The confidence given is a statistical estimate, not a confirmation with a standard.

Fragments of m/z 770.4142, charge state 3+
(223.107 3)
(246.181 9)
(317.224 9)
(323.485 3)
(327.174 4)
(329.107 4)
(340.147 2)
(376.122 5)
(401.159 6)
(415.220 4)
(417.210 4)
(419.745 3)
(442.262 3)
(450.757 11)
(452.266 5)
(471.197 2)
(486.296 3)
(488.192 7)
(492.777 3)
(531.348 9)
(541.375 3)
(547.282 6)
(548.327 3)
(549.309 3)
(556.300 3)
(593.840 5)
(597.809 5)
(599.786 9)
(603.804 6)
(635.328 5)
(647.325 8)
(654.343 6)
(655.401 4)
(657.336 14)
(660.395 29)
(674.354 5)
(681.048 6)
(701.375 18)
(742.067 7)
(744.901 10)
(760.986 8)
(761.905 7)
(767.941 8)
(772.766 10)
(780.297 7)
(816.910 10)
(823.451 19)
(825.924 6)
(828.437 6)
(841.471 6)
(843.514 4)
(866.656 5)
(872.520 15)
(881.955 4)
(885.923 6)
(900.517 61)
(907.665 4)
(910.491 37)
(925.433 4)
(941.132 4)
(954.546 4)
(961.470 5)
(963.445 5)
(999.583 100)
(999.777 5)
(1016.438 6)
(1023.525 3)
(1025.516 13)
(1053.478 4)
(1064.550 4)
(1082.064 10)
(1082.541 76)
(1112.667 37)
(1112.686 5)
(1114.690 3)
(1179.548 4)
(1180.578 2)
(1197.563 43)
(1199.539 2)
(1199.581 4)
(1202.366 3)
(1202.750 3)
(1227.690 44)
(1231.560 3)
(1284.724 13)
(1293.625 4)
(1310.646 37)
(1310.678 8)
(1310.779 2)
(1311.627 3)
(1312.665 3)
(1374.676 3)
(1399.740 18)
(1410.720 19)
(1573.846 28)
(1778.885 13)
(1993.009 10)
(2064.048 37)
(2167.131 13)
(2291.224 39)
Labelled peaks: 246.181 (y2 +VK) | 531.348 (y4 +K(hib)A) | 660.395 (y5 +E) | 823.451 (y6 +Y) | 910.491 (y7 +S) | 1025.516 (y8 +D) | 1082.541 (y9 +G) | 1197.563 (y10 +D) | 1310.646 (y11 +L) | 761.905 (y13++ +LV) | 674.354 (b7) | 900.517 (b9 +LL) | 450.757 (b9++) | 999.583 (b10 +V) | 1112.667 (b11 +L) | 1227.690 (b12 +D) | 1284.724 (b13 +G) | 1399.740 (b14 +D) | 1778.885 (b17 +SYE) | 1993.009 (b18 +K(hib)) | 2064.048 (b19 +A) | 1082.064 (b20++ +V) | 1179.548 (y10-H2O) | 1293.625 (y11-NH3) | 548.327 (b11-NH3++) | 816.910 (b16-NH3++) | 1023.525 (b19-H2O++) | 872.520 (a9) | 415.220 (int EK(hib)A)
Ranked matches:
  KSGNSVTLLVLDGDSYEK(hib)AVK (confidence 0.90)
PTMs: hydroxyisobutyrylation on K18
Elemental formula: C101H169N25O36
Precursor error: +2.0 ppm
Bonds covered: 14 of 20
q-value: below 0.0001
Measured neutral mass: 2308.221 Da

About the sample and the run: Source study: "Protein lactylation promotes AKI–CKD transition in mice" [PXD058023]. Species: Mus musculus. Kidney tissue ground in liquid nitrogen and lysed in 8 M urea with deacetylase inhibitors (NAM, TSA). Proteins reduced with DTT, alkylated with iodoacetamide and digested with trypsin. Lactyl-lysine peptides enriched, analysed by LC-MS/MS on a timsTOF Pro. The sample: material: kidney. Peptides were produced with trypsin as the protease. Which instrument? timsTOF Pro. Charge deconvolution was applied to those fragments whose charge was readable.